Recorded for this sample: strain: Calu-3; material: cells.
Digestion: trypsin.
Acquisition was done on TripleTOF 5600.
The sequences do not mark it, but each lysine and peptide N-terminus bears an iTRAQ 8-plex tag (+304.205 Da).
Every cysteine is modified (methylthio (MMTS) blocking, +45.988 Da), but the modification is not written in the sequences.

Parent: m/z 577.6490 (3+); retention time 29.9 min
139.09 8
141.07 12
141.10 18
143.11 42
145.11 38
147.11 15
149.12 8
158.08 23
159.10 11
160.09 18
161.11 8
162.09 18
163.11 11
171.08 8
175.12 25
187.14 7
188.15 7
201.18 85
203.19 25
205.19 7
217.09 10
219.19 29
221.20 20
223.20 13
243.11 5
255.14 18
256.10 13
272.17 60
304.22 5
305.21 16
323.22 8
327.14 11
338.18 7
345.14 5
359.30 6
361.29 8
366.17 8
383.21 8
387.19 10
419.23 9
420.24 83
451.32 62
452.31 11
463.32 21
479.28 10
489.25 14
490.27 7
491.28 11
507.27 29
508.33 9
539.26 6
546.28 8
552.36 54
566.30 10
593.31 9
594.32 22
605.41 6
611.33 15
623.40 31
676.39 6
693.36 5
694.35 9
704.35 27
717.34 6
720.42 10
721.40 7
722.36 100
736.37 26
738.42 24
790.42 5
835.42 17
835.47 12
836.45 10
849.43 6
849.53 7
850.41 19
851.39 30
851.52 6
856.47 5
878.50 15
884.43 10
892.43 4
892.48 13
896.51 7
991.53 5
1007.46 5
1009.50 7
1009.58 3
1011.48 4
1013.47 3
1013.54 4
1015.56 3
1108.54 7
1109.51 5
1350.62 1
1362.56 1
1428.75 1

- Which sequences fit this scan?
  DSSQLGTDATK, 0.99

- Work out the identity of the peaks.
    387.19 LGTD internal
  420.24 b1
  451.32 y1
  479.28 a2
  489.25 b2-H2O
  507.27 b2
  552.36 y2
  566.30 a3
  623.40 y3
  704.35 b4-H2O
  720.42 y4-H2O
  721.40 y4-NH3
  722.36 b4
  738.42 y4
  878.50 y6-H2O
  892.48 b6
  896.51 y6
  1009.58 y7
  1108.54 b8